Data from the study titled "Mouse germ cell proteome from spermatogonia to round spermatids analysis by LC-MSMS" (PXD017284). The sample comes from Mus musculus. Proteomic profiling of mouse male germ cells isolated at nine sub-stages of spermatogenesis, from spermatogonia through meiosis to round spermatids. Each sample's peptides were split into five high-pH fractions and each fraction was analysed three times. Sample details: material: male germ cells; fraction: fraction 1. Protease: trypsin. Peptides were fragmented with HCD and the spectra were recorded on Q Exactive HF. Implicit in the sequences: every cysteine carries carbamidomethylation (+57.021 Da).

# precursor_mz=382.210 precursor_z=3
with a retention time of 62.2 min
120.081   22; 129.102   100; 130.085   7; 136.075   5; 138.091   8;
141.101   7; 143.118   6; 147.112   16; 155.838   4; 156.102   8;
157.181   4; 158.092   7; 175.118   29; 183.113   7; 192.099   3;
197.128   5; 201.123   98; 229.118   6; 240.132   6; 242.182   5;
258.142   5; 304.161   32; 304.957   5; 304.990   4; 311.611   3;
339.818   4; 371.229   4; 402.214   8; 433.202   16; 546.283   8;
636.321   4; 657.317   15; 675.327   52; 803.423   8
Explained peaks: 175.118 [y1], 304.161 [y2], 433.202 [y3], 546.283 [y4], 675.327 [y5], 803.423 [y6], 402.214 [y6^2], 229.118 [b2], 158.092 [y1-17], 657.317 [y5-18], 201.123 [a2], 240.132 [KE-18 internal], 258.142 [KE internal], 371.229 [LKE internal]
Proposed peptides:
#1 DLLKELEER | 0.99
Mods: none; Molecular formula: C49H85N13O18; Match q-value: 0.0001; Protein: FYVE, RhoGEF and PH domain-containing protein 6 (Fgd6, Q69ZL1); Residues: 904-912; Organism: Mus musculus; Neutral mass: 1143.608 Da; Order not fixed by the main ion series: D1-L2